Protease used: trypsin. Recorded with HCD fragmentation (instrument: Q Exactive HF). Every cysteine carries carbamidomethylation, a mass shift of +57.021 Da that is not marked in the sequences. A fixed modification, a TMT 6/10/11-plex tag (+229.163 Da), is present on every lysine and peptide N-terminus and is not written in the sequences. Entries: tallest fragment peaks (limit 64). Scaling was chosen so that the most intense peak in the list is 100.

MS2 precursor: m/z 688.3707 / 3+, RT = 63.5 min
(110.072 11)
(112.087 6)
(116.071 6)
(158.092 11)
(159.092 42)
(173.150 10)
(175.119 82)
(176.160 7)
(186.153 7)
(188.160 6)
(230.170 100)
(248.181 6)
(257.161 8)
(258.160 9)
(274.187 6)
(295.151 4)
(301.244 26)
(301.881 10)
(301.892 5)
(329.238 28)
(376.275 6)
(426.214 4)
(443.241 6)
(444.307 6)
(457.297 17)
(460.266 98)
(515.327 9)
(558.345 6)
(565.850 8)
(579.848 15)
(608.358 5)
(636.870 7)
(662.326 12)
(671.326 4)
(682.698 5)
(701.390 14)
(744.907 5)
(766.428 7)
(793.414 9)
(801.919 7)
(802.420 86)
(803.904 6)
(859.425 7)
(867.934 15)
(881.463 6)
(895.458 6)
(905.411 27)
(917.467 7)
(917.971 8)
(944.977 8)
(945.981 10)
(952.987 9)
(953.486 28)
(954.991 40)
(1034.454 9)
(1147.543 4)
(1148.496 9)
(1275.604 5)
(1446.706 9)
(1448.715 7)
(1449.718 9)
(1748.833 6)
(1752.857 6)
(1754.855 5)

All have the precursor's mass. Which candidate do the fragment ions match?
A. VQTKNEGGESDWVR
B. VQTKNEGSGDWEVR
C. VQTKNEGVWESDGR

Candidate A. Matched b and y ions per candidate: 20 for A, 15 for B and 13 for C.

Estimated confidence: 99%
Matched peaks: immonium R-NH3 112.09 | y1-NH3 158.09 | immonium W 159.09 | y1 175.12 | intact tag 230.17 | y2-NH3 257.16 | y2 274.19 | a1 301.24 | b1 329.24 | y3-NH3 443.24 | b2 457.30 | y3 460.27 | b5^2+ 515.33 | b3 558.35 | b6^2+ 579.85 | b7^2+ 608.36 | b8^2+ 636.87 | y5 662.33 | p-NH3^3+ 682.70 | b9^2+ 701.39 | b10^2+ 744.91 | b11-H2O^2+ 793.41 | b11^2+ 802.42 | y12^2+ 803.90 | y13-NH3^2+ 859.43 | y13^2+ 867.93 | b12^2+ 895.46 | y8 905.41 | y9 1034.45 | y10 1148.50